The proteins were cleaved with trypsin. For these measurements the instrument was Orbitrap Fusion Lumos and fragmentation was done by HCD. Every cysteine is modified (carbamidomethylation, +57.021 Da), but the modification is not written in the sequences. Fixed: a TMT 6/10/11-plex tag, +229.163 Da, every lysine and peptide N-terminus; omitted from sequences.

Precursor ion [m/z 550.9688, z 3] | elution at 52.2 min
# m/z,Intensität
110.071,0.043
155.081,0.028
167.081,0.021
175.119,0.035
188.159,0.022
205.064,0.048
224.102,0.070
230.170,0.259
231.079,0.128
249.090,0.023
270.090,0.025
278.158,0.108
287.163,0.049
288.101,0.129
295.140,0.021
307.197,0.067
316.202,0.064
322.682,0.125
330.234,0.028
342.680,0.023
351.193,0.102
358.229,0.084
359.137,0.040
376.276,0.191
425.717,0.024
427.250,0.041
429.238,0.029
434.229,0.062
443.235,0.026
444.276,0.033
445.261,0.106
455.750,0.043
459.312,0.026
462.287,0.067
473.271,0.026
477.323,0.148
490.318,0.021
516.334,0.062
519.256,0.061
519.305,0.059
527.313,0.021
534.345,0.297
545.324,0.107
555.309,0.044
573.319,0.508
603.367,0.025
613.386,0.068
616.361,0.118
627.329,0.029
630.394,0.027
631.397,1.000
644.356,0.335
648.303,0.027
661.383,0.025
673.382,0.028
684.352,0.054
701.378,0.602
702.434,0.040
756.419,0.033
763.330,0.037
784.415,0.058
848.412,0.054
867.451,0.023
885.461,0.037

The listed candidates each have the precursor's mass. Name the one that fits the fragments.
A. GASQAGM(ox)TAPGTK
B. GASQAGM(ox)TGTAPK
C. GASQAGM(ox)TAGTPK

Choice A, GASQAGM(ox)TAPGTK. Matched b and y ions: 12 for A, 8 for B and 10 for C.

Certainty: high
Peak assignments: PG internal (155.081); GM(ox) internal (205.064); tag ion (230.170); M(ox)T-H2O internal (231.079); M(ox)T internal (249.090); y4-H2O^2+ (307.197); y4^2+ (316.202); a2 (330.234); b2 (358.229); y1 (376.276); b3-H2O (427.250); b3 (445.261); y2-H2O (459.312); y2 (477.323); y3-H2O (516.334); y3 (534.345); a4 (545.324); b4-H2O (555.309); b4 (573.319); y4-H2O (613.386); a5 (616.361); b5-NH3 (627.329); y4 (631.397); b5 (644.356); a6 (673.382); b6-NH3 (684.352); b6 (701.378); y5 (702.434); b7-CH4SO (784.415); b7 (848.412); b8-CH4SO (885.461)